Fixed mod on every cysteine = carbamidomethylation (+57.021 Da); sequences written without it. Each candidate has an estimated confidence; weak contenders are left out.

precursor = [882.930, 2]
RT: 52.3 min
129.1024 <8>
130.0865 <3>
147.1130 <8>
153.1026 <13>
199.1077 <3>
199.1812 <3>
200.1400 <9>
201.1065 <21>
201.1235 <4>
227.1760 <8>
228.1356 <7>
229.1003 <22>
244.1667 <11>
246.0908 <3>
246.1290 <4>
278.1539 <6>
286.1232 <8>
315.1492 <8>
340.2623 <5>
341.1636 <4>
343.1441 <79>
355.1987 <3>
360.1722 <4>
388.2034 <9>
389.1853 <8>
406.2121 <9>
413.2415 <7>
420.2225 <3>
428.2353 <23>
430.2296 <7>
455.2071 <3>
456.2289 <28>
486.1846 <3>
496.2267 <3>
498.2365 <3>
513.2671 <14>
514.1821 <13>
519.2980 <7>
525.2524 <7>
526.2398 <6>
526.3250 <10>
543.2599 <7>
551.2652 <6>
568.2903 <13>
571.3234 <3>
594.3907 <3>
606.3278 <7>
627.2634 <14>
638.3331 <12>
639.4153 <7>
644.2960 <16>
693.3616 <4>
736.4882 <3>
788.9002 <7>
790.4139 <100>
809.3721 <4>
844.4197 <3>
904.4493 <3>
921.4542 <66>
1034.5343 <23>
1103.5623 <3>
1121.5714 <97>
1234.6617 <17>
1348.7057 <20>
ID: GMPMNISIMPSSLQMK
Chance of being right: 0.99
Calculated mass: 1763.8442 Da
Explained intensity: 76%
Protein match: E3 ubiquitin-protein ligase E3D (UBE3D, Q7Z6J8)
Taxon: Homo sapiens
Measured neutral mass: 1763.845 Da
Order not fixed by the main ion series: G1-M2
Ions assigned: 129.1024 -> y1-H2O, 130.0865 -> y1-NH3, 147.1130 -> y1, 200.1400 -> int. NI-CO, 201.1065 -> int. MP-CO, 201.1235 -> int. IS, 228.1356 -> int. NI, 229.1003 -> int. MP, 246.0908 -> int. MN, 278.1539 -> y2, 286.1232 -> b3, 343.1441 -> int. PMN, 388.2034 -> y3-H2O, 389.1853 -> y3-NH3, 406.2121 -> y3, 456.2289 -> int. PMNI, 513.2671 -> int. PSSLQ, 514.1821 -> b5-NH3, 519.2980 -> y4, 543.2599 -> int. PMNIS, 606.3278 -> y5, 627.2634 -> b6-NH3, 644.2960 -> b6, 693.3616 -> y6, 788.9002 -> y14(2+), 790.4139 -> y7, 921.4542 -> y8, 1034.5343 -> y9, 1103.5623 -> y10-H2O, 1121.5714 -> y10, 1234.6617 -> y11, 1348.7057 -> y12

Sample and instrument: This one is from Homo sapiens. The method of fragmentation was HCD.